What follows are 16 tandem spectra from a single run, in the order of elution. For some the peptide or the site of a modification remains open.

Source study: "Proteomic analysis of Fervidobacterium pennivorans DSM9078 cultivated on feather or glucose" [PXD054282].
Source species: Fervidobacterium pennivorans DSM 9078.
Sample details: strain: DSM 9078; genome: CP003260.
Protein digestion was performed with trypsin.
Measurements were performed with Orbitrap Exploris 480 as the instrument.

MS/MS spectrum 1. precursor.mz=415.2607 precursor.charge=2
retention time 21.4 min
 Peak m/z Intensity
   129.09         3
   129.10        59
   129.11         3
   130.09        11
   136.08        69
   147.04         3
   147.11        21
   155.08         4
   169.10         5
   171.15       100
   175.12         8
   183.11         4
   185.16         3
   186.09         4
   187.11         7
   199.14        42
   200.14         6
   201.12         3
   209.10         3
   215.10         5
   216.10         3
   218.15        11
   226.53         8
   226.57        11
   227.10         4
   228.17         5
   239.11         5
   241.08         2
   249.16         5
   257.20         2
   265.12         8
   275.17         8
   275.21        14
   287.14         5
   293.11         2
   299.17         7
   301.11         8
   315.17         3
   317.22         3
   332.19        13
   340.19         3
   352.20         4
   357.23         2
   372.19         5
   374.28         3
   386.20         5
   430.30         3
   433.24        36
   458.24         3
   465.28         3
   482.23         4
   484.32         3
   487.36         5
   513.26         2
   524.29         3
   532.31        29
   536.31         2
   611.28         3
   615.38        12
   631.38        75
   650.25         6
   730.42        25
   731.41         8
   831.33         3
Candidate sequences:
#1 VVVVTGGAK | near certain
Elemental formula: C37H68N10O11
Calculated mass: 828.5069 Da
Bond coverage: 7 of 8
Residues whose order the peaks leave open: none
Assignments: y1-H2O 129.10; y1-NH3 130.09; y1 147.11; a2 171.15; internal GGA 186.09; b2 199.14; b2 M+1 200.14; y2-NH3 201.12; internal TGG 216.10; y2 218.15; y3 275.17; internal TGGA 287.14; y4-NH3 315.17; y4 332.19; y5 433.24; y6 532.31; y7 631.38

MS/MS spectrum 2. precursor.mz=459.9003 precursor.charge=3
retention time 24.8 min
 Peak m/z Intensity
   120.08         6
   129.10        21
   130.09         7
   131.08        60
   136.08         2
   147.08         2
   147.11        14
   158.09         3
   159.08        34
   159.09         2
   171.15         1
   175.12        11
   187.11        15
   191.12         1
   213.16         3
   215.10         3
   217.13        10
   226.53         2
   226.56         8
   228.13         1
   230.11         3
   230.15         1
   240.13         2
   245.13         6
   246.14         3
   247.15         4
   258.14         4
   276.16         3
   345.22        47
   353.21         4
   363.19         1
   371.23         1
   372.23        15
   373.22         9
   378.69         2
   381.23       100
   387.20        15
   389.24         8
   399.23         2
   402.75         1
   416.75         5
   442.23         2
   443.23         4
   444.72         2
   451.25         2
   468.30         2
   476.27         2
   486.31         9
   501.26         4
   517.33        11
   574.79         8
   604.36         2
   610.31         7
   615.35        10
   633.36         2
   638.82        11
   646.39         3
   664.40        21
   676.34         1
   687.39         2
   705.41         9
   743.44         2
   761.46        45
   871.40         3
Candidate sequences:
#1 TGAFLDQRENAR | near certain
Elemental formula: C57H92N20O20
Calculated mass: 1376.6797 Da
Bond coverage: 7 of 11
Residues whose order the peaks leave open: Q7-A11
Assignments: imm. F 120.08; a2 131.08; y1-NH3 158.09; b2 159.08; y1 175.12; b3 230.11; y6-NH3²⁺ 378.69; y6²⁺ 387.20; y7²⁺ 444.72; y8²⁺ 501.26; y9²⁺ 574.79; y10²⁺ 610.31; y11²⁺ 638.82; y7-NH3 871.40

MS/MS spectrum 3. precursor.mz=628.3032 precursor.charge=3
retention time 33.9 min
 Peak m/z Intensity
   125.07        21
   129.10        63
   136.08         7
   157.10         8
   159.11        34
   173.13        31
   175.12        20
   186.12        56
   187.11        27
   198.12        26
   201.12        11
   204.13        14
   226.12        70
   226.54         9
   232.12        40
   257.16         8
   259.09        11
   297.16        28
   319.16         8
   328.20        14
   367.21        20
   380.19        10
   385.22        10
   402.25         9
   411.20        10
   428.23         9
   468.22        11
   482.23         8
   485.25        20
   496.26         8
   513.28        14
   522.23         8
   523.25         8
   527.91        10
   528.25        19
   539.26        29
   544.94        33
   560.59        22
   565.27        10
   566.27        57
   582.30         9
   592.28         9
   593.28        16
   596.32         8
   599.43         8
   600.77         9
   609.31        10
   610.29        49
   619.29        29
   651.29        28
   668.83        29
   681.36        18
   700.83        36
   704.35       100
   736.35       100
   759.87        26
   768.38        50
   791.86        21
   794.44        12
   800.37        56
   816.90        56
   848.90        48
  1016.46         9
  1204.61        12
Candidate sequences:
#1 VSPQAVTTYM[Oxidation]EEEARR | near certain
Elemental formula: C78H127N23O29S
Calculated mass: 1881.8891 Da
Bond coverage: 7 of 15
Residues whose order the peaks leave open: V1-S2, T8-R15
Assignments: imm. Y 136.08; a2 159.11; y1 175.12; b2 187.11; internal PQA 297.16; y14³⁺ 566.27; y9²⁺ 600.77; y10-CH4SO²⁺ 619.29; y10²⁺ 651.29; y11-CH4SO²⁺ 668.83; y11²⁺ 700.83; y12-CH4SO²⁺ 704.35; y12²⁺ 736.35; y13-CH4SO²⁺ 768.38; y13-NH3²⁺ 791.86; y13²⁺ 800.37; y14-CH4SO²⁺ 816.90; y14²⁺ 848.90

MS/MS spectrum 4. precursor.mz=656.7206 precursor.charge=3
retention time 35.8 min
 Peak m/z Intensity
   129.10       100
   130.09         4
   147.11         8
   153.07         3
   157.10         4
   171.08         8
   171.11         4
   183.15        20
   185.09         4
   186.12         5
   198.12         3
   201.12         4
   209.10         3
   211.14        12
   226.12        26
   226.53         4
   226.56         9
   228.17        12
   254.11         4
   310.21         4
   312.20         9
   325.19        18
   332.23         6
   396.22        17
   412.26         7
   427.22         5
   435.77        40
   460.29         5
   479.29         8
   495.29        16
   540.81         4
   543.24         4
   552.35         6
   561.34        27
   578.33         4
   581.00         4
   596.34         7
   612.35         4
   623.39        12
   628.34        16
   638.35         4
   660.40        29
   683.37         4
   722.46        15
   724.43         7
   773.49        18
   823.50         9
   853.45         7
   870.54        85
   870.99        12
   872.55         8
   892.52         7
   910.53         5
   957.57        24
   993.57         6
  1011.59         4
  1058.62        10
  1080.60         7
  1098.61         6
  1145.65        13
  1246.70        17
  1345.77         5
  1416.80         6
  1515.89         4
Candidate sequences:
#1 KVPQVAVTSTSPLVTQGKK | near certain
Elemental formula: C87H154N24O27
Calculated mass: 1967.1415 Da
Bond coverage: 15 of 18
Residues whose order the peaks leave open: K1-V2, P3-Q4, G17-K18
Assignments: y1-H2O 129.10; y1-NH3 130.09; y1 147.11; internal SP-CO 157.10; internal VA 171.11; internal SP 185.09; internal GK 186.12; internal PQ-CO 198.12; internal VT 201.12; b2-NH3 211.14; internal PQ 226.12; b2 228.17; internal PLV 310.21; b6²⁺ 312.20; internal VPQ 325.19; y3 332.23; internal PQVA 396.22; b8²⁺ 412.26; y8²⁺ 435.77; y4 460.29; y9²⁺ 479.29; internal PQVAV 495.29; b11-H2O²⁺ 540.81; b5 552.35; y5 561.34; y17³⁺ 581.00; internal PQVAVT 596.34; b6 623.39; y6 660.40; b7 722.46; y7 773.49; b8 823.50; y8 870.54; y17²⁺ 870.99; b9-H2O 892.52; b9 910.53; y9 957.57; b10-H2O 993.57; b10 1011.59; y10 1058.62; b11-H2O 1080.60; b11 1098.61; y11 1145.65; y12 1246.70; y13 1345.77; y14 1416.80; y15 1515.89

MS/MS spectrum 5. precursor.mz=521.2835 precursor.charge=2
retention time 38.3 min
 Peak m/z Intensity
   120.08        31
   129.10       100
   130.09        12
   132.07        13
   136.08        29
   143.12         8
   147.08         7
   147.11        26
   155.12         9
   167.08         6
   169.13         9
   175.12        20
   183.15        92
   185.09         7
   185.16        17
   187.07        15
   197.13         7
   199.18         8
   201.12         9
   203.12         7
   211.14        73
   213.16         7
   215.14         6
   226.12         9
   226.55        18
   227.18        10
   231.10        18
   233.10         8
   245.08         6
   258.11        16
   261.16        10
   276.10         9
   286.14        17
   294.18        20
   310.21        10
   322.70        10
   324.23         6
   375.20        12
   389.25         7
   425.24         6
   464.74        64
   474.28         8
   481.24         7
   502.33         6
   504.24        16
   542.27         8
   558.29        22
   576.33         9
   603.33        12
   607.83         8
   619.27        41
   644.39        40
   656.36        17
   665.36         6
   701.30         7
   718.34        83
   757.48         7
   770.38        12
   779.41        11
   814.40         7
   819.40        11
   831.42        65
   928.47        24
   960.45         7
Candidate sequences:
#1 LPLVDENNK | near certain
Elemental formula: C45H76N12O16
Calculated mass: 1040.5502 Da
Bond coverage: 8 of 8
Residues whose order the peaks leave open: none
Assignments: y1-H2O 129.10; y1-NH3 130.09; y1 147.11; a2 183.15; internal LV-CO 185.16; b2 211.14; internal LV 213.16; internal DE 245.08; y2 261.16; internal PLV 310.21; b3 324.23; y3 375.20; internal PLVD 425.24; y8²⁺ 464.74; y4 504.24; y5 619.27; y6-NH3 701.30; y6 718.34; y7-NH3 814.40; y7 831.42; y8 928.47
Further peaks fit a co-eluting peptide: RIFGETDELINKK (3+, m/z 521.62): y3 389.25; b4 474.28; y4 502.33; b5 603.33; b7 819.40

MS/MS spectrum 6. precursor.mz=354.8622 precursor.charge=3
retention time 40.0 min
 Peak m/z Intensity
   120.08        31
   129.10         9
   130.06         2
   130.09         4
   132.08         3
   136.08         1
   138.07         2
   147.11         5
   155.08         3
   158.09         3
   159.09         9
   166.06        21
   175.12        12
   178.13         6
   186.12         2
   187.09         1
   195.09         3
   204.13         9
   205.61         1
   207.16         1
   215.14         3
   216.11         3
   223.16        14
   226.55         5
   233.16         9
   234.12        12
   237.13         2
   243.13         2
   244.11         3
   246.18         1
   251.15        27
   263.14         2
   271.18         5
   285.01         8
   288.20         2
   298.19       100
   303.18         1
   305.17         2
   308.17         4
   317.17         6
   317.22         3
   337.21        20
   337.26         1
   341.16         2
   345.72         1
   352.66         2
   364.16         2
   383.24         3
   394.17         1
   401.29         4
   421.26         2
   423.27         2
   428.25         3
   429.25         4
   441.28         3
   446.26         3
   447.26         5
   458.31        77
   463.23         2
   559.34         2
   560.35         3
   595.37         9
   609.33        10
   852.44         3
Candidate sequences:
#1 LPGWPEHVK | very likely
Elemental formula: C51H75N13O12
Calculated mass: 1061.5658 Da
Bond coverage: 6 of 8
Residues whose order the peaks leave open: G3-W4, P5-E6
Assignments: y1-H2O 129.10; y1-NH3 130.09; y1 147.11; imm. W 159.09; y2 246.18; y5²⁺ 305.17; y8³⁺ 317.17; y3 383.24; y5 609.33; y7 852.44

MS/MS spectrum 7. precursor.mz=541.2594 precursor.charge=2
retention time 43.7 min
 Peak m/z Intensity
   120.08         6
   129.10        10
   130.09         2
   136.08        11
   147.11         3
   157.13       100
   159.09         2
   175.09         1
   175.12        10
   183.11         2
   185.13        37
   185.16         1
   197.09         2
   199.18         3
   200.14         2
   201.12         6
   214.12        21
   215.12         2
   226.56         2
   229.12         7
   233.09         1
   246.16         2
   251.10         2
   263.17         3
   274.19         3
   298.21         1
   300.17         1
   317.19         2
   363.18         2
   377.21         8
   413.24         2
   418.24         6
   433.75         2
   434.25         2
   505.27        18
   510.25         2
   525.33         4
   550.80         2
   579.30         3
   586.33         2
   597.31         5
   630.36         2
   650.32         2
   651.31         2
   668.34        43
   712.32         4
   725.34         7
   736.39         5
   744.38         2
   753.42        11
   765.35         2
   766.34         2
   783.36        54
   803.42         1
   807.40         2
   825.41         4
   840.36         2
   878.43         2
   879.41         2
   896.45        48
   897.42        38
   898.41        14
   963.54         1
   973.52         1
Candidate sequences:
#1 AIGDSQFGMR | very likely
Elemental formula: C45H72N14O15S
Calculated mass: 1080.5022 Da
Bond coverage: 6 of 9
Residues whose order the peaks leave open: A1-I2, S5-Q6, G8-M9
Assignments: imm. F 120.08; a2 157.13; y1 175.12; b2 185.13; y3 363.18; y4 510.25; y6 725.34; y7 840.36

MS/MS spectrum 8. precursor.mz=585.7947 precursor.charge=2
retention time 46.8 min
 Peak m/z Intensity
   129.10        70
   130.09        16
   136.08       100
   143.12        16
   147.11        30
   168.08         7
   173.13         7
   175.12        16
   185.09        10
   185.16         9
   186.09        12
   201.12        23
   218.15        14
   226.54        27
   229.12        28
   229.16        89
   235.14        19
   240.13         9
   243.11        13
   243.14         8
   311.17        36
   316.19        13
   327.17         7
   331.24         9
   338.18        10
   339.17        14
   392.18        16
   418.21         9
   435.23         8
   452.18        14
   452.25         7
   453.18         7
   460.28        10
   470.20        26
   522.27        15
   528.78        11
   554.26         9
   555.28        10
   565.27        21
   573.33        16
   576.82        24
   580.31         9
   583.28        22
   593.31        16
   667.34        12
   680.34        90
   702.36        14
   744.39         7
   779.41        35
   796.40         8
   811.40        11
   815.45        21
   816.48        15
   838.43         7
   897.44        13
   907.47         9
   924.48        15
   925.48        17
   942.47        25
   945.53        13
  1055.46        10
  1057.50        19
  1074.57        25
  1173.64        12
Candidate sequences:
#1 LDYVSASPYR | near certain
Elemental formula: C53H79N13O17
Calculated mass: 1169.5717 Da
Bond coverage: 9 of 9
Residues whose order the peaks leave open: none
Assignments: imm. Y 136.08; y1 175.12; a2 201.12; b2 229.12; y2 338.18; b3 392.18; y3-NH3 418.21; y3 435.23; y4 522.27; y5 593.31; y6 680.34; y7 779.41; y8 942.47; y9 1057.50

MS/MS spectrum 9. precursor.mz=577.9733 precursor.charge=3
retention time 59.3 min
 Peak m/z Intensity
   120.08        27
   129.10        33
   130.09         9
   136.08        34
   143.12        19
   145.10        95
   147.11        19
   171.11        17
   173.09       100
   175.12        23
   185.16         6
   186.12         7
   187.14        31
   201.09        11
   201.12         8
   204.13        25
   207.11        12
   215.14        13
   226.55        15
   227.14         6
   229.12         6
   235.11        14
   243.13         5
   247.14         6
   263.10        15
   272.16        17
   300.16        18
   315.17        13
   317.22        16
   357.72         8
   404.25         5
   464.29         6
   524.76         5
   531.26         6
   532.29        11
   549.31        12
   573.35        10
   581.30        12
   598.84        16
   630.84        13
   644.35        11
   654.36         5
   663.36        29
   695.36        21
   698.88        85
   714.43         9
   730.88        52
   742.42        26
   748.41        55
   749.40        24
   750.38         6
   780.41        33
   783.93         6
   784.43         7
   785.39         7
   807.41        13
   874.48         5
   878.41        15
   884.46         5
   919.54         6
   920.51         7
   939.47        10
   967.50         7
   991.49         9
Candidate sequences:
#1 TAVAEVLM[Oxidation]VNDEIRR | near certain
Elemental formula: C72H126N22O25S
Calculated mass: 1730.8985 Da
Bond coverage: 8 of 14
Residues whose order the peaks leave open: T1-A2, M8-D11, E12-R14
Assignments: a2 145.10; b2 173.09; y1 175.12; b3 272.16; internal VAE 300.16; y8²⁺ 524.76; y9-CH4SO²⁺ 549.31; y4 573.35; y9²⁺ 581.30; y10-CH4SO²⁺ 598.84; y10²⁺ 630.84; y11-CH4SO²⁺ 663.36; y11²⁺ 695.36; y12-CH4SO²⁺ 698.88; y12²⁺ 730.88; y13-CH4SO²⁺ 748.41; y13²⁺ 780.41; y6-NH3 785.39; y14-NH3²⁺ 807.41; y7-NH3 884.46

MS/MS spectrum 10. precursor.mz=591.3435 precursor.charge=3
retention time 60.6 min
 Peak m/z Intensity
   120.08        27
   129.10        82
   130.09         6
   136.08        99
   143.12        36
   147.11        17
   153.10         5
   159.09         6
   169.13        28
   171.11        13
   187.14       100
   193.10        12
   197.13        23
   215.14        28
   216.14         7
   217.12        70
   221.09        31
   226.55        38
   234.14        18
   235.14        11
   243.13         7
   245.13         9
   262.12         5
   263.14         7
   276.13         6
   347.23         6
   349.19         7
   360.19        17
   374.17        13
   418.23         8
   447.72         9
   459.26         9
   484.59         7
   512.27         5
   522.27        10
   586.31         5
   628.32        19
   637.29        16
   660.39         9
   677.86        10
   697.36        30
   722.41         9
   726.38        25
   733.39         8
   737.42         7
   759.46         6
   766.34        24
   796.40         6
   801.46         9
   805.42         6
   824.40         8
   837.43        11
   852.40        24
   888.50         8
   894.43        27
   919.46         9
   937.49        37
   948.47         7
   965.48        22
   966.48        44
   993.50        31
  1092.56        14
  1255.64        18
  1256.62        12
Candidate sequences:
#1 AVKNETLKEVAEIISK | near certain
Elemental formula: C78H138N20O26
Calculated mass: 1771.0091 Da
Bond coverage: 8 of 15
Residues whose order the peaks leave open: A1-V2, N4-K8, A11-I13
Assignments: y1-H2O 129.10; y1-NH3 130.09; a2 143.12; y1 147.11; b2-H2O 153.10; b2 171.11; y2-H2O 216.14; y2-NH3 217.12; y2 234.14; b5-NH3²⁺ 263.14; y3 347.23; y6 660.39; y13²⁺ 737.42; y7 759.46; y14²⁺ 801.46; y8 888.50

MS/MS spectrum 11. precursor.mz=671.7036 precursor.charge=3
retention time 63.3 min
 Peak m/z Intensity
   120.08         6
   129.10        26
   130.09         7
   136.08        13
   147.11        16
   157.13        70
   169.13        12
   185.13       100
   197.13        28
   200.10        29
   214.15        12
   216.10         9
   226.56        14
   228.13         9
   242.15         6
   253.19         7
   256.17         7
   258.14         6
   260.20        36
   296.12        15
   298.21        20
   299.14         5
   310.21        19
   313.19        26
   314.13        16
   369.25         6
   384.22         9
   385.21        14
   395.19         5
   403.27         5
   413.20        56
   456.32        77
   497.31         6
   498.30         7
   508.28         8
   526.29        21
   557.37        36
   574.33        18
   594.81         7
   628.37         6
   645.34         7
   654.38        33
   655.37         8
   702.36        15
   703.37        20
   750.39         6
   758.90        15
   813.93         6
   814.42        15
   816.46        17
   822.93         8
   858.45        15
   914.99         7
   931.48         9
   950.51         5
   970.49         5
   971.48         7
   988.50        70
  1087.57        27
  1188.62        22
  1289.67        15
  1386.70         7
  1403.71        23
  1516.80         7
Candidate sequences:
#1 IALAQINTTVGDIEGNKQK | near certain
Elemental formula: C86H149N25O30
Calculated mass: 2012.0902 Da
Bond coverage: 16 of 18
Residues whose order the peaks leave open: G15-N16, K17-Q18
Assignments: y1-H2O 129.10; y1-NH3 130.09; y1 147.11; a2 157.13; b2 185.13; internal AQ 200.10; internal QI-CO 214.15; internal NT 216.10; internal IN 228.13; internal QI 242.15; internal ALA 256.17; y2-NH3 258.14; b3 298.21; internal LAQ 313.19; b4 369.25; internal ALAQ 384.22; internal VGDI 385.21; y3 403.27; b5 497.31; y5 574.33; y11²⁺ 594.81; y12²⁺ 645.34; y13²⁺ 702.36; y6 703.37; y14-NH3²⁺ 750.39; y14²⁺ 758.90; y15-H2O²⁺ 813.93; y15-NH3²⁺ 814.42; y7 816.46; y15²⁺ 822.93; y16²⁺ 858.45; y17²⁺ 914.99; y8 931.48; y18²⁺ 950.51; y9-H2O 970.49; y9-NH3 971.48; y9 988.50; y10 1087.57; y11 1188.62; y12 1289.67; y13-NH3 1386.70; y13 1403.71; y14 1516.80

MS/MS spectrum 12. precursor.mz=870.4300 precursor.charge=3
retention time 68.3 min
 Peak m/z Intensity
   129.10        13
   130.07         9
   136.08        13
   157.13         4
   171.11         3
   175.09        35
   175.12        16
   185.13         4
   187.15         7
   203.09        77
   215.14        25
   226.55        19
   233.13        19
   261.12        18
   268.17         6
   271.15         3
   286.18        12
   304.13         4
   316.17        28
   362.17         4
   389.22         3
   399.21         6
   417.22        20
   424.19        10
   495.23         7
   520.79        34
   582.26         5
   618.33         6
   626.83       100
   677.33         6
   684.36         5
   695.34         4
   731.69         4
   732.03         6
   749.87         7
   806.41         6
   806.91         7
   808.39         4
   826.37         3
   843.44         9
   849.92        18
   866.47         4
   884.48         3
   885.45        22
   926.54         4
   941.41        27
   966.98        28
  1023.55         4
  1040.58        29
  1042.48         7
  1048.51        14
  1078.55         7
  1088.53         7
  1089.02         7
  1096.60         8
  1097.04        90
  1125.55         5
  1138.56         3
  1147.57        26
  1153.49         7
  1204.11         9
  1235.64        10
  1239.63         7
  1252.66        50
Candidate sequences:
#1 MAITPYYASLMDPDNPKC[Carbamidomethyl]PIRR | near certain
Elemental formula: C114H181N31O33S3
Calculated mass: 2608.2600 Da
Bond coverage: 15 of 21
Residues whose order the peaks leave open: P13-D14, P16-R21
Assignments: imm. Y 136.08; internal AI-CO 157.13; a2 175.09; y1 175.12; internal AI 185.13; internal IT-CO 187.15; b2 203.09; internal IT 215.14; internal PY-CO 233.13; internal PY 261.12; internal AIT-H2O 268.17; internal AIT 286.18; b3 316.17; internal TPY 362.17; a4 389.22; b4-H2O 399.21; b4 417.22; internal PYY 424.19; internal PYYA 495.23; y8²⁺ 520.79; internal PYYAS 582.26; y10-NH3²⁺ 618.33; y10²⁺ 626.83; b6 677.33; y11²⁺ 684.36; internal PYYASL 695.34; y12²⁺ 749.87; y13²⁺ 806.41; y13²⁺ M+1 806.91; y14²⁺ 849.92; y15²⁺ 885.45; y7 926.54; y16²⁺ 966.98; y8-NH3 1023.55; y8 1040.58; y17²⁺ 1048.51; y18-NH3²⁺ 1088.53; y18²⁺ 1097.04; y9-NH3 1138.56; y19²⁺ 1147.57; y20²⁺ 1204.11; y10-NH3 1235.64; y21²⁺ 1239.63; y10 1252.66

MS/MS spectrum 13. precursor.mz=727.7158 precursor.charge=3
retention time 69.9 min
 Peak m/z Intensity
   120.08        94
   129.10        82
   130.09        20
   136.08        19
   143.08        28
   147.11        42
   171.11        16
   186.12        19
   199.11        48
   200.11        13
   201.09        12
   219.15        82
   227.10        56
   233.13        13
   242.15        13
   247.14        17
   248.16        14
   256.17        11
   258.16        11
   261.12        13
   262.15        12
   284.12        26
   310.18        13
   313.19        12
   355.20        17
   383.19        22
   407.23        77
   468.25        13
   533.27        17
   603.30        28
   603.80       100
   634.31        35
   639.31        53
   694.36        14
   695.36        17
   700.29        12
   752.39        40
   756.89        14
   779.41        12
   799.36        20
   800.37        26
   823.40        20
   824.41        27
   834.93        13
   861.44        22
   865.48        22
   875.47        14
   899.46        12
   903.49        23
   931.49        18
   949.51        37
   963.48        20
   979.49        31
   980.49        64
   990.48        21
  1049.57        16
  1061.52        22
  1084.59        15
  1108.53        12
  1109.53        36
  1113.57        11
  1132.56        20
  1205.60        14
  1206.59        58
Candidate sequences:
#1 AALGAEGVGKDVTM[Oxidation]IIGNGYTK | very likely
Elemental formula: C94H157N25O32S
Calculated mass: 2180.1147 Da
Bond coverage: 13 of 21
Residues whose order the peaks leave open: G7-V8, G9-V12, T13-M14, G17-N18, G19-Y20
Assignments: y1-H2O 129.10; y1-NH3 130.09; imm. Y 136.08; b2 143.08; y1 147.11; y2 248.16; b3 256.17; b4 313.19; y4 468.25; y6 639.31; y7 752.39; y14²⁺ 756.89; y16²⁺ 834.93; y8 865.48; y17²⁺ 899.46; y19-CH4SO²⁺ 931.49; y19²⁺ 963.48; y10-CH4SO 1049.57; y10 1113.57
Further peaks fit a co-eluting peptide: LEHTIANLGVAAENLTAAESR (3+, m/z 727.38): y2 262.15; y5 533.27; y6 634.31; b7 779.41; y8 861.44; b9 949.51; y9 990.48; y10 1061.52; y11 1132.56

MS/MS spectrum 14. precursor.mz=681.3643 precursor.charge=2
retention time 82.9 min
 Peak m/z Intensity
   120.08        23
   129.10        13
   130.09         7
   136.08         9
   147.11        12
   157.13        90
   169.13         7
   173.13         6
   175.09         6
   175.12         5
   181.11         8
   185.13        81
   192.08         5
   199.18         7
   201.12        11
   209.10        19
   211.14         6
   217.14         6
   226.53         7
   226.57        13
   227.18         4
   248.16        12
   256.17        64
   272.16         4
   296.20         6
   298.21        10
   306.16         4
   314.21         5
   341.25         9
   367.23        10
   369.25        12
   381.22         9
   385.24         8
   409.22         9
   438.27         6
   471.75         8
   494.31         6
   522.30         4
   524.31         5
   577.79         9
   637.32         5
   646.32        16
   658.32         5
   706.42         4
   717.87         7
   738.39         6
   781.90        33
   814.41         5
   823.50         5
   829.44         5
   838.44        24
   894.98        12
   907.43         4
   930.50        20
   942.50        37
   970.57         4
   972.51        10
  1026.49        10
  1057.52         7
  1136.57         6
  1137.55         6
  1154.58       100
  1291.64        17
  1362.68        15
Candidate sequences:
#1 LMSPYFIYVTK | toss-up
Assignments: imm. F 120.08; y1-H2O 129.10; y1-NH3 130.09; imm. Y 136.08; y1 147.11; a2 217.14; y2 248.16
Further peaks fit a co-eluting peptide: ALALISIAHPDFRDYLTK (3+, m/z 682.04): b2 185.13; b3 256.17; b4 369.25; y4 524.31; y7 942.50; y9 1154.58; y10 1291.64; y11 1362.68

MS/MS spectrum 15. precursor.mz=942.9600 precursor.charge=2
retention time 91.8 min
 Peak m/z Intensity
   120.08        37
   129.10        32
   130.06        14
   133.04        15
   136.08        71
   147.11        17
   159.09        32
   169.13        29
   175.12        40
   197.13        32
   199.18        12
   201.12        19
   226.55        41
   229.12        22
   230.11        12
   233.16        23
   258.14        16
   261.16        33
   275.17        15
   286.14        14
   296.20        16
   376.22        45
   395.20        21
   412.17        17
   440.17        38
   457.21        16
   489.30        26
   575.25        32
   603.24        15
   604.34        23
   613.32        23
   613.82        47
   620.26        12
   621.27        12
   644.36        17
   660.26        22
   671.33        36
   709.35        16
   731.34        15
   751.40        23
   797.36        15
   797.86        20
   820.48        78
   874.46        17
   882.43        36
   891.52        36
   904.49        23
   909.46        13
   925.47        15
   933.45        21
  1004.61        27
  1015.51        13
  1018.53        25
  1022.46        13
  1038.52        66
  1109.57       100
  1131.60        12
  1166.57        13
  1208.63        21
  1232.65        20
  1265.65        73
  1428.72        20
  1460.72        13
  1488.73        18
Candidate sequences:
#1 LGDGNYGVAGVMFDITQK | near certain
Elemental formula: C83H129N21O27S
Calculated mass: 1883.9087 Da
Bond coverage: 13 of 17
Residues whose order the peaks leave open: L1-D3, G4-N5, G10-V11
Assignments: imm. F 120.08; y1-H2O 129.10; imm. Y 136.08; y1 147.11; internal DI-CO 201.12; internal DI 229.12; internal TQ 230.11; a3 258.14; y2 275.17; b3 286.14; y3 376.22; b5-NH3 440.17; b5 457.21; y4 489.30; b6-NH3 603.24; y5 604.34; b6 620.26; b7-NH3 660.26; y6 751.40; y7 882.43; y9 1038.52; y10 1109.57; y11 1208.63; y12 1265.65; y13 1428.72

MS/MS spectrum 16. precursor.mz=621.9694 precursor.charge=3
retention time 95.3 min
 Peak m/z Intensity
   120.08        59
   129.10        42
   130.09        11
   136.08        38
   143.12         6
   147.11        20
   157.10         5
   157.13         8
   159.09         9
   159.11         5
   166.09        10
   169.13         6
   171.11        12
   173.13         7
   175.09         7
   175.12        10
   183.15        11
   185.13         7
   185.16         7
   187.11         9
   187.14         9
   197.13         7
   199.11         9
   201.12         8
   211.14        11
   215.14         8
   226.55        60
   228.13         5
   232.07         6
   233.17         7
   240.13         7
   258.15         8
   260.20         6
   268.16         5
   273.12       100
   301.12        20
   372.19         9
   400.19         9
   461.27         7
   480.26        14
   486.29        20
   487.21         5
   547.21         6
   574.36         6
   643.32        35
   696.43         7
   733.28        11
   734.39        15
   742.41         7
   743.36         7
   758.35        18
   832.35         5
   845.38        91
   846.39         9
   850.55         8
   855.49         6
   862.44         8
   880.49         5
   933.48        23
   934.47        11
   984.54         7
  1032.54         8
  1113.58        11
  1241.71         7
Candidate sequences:
#1 AC[Carbamidomethyl]ESVADVVAQC[Carbamidomethyl]LNSIK | very likely
Elemental formula: C76H130N22O28S2
Calculated mass: 1862.8866 Da
Bond coverage: 11 of 16
Residues whose order the peaks leave open: A1-C2, E3-V5, A6-D7, N14-S15
Assignments: y1-H2O 129.10; y1-NH3 130.09; y1 147.11; b2 232.07; y2 260.20; y4 461.27; b5 547.21; y5 574.36; b7 733.28; y6 734.39; b8 832.35; y7 862.44; y8 933.48; y9 1032.54